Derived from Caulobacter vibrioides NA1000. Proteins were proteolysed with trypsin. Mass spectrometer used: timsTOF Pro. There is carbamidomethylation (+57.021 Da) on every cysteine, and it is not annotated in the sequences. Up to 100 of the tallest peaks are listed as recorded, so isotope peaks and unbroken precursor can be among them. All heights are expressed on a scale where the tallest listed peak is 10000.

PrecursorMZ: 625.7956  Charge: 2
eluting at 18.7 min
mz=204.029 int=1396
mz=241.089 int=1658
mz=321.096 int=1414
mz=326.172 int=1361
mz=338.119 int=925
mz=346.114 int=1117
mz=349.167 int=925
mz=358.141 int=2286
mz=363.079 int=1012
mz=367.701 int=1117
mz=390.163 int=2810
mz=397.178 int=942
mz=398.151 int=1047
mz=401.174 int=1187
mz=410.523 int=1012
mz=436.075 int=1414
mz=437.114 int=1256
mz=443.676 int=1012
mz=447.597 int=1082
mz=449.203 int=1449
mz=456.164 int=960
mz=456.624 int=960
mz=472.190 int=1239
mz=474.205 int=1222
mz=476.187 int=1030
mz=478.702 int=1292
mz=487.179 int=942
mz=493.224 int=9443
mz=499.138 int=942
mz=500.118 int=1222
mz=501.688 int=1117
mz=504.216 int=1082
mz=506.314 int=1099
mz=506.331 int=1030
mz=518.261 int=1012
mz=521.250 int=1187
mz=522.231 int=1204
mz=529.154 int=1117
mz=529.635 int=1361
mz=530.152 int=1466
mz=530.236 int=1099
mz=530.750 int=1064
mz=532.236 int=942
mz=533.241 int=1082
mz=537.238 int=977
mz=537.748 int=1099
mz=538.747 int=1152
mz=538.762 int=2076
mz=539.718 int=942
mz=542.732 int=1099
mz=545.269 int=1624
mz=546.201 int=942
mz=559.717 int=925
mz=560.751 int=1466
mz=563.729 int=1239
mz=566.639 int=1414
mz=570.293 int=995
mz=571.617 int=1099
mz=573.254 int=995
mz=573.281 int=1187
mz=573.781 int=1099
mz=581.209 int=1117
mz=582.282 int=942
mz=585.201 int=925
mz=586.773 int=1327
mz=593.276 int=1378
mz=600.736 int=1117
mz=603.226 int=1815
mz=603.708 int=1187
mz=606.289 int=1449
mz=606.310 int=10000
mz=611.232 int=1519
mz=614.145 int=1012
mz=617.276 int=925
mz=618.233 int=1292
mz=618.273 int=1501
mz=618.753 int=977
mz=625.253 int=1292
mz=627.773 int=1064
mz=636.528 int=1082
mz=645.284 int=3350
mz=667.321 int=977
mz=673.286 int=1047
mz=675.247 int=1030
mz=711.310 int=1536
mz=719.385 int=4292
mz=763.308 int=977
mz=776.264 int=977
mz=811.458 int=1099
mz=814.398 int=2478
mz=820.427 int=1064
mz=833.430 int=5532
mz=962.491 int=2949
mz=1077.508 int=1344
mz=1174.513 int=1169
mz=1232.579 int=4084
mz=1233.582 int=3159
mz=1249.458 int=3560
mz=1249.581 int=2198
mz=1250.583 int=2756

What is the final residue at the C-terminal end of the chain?
Lysine, i.e. K.

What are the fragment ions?
349.167 y3 +SDK; 493.224 y5 +GS; 606.310 y6 +L; 719.385 y7 +I; 833.430 y8 +N; 962.491 y9 +E; 538.762 y10^2 +N; 582.282 y11^2 +S; 645.284 b6; 573.281 y11-H2O^2; 617.276 precursor-NH3^2; 1250.583 precursor; 573.781 y11-H2O^2 isotope

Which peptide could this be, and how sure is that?
1. SSNENILGSSDK, probability 99%

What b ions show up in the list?
b6.